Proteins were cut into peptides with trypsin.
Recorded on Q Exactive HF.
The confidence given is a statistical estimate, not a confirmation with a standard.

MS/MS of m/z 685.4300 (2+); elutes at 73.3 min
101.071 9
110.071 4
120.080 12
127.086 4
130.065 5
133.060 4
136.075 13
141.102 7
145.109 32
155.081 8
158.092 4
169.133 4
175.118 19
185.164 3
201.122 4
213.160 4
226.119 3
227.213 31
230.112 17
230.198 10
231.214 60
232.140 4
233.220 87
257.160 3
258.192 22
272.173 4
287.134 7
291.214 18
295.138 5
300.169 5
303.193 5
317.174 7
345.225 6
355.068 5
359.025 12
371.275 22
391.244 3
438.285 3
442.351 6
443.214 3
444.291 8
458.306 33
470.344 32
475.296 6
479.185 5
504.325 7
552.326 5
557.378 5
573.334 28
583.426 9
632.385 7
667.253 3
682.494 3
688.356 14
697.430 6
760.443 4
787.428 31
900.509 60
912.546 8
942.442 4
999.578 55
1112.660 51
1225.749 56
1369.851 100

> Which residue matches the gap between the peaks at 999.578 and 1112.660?
With a residue mass of 113.084, leucine or isoleucine (L/I) matches the gap of 113.082.

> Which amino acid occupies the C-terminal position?
It is arginine (R).

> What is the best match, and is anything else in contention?
1. [iTRAQ4plex]-LLVLVDDLAVR, 99%

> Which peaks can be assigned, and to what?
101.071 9 unassigned
110.071 4 unassigned
120.080 12 unassigned
127.086 4 unassigned
130.065 5 unassigned
133.060 4 unassigned
136.075 13 unassigned
141.102 7 unassigned
145.109 32 whole tag
155.081 8 unassigned
158.092 4 y_1-NH3
169.133 4 unassigned
175.118 19 y_1
185.164 3 internal LV-CO
201.122 4 unassigned
213.160 4 internal LV
226.119 3 unassigned
227.213 31 unassigned
230.112 17 unassigned
230.198 10 a_1
231.214 60 unassigned
232.140 4 unassigned
233.220 87 unassigned
257.160 3 y_2-NH3
258.192 22 b_1
272.173 4 unassigned
287.134 7 unassigned
291.214 18 unassigned
295.138 5 unassigned
300.169 5 unassigned
303.193 5 unassigned
317.174 7 unassigned
345.225 6 y_3
355.068 5 unassigned
359.025 12 unassigned
371.275 22 b_2
391.244 3 unassigned
438.285 3 unassigned
442.351 6 a_3
443.214 3 internal LVDD
444.291 8 unassigned
458.306 33 y_4
470.344 32 b_3
475.296 6 unassigned
479.185 5 unassigned
504.325 7 unassigned
552.326 5 unassigned
557.378 5 unassigned
573.334 28 y_5
583.426 9 b_4
632.385 7 unassigned
667.253 3 unassigned
682.494 3 b_5
688.356 14 y_6
697.430 6 unassigned
760.443 4 unassigned
787.428 31 y_7
900.509 60 y_8
912.546 8 b_7
942.442 4 unassigned
999.578 55 y_9
1112.660 51 y_10
1225.749 56 unassigned
1369.851 100 precursor

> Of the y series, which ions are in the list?
y1, y3, y4, y5, y6, y7, y8, y9 and y10.

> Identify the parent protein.
Dolichyl-diphosphooligosaccharide--protein glycosyltransferase 48 kDa subunit (TRITD_7Av1G224610, A0A9R1BRW6, Triticum turgidum), residues 34 to 44; it is shared, with other genes numbering 2.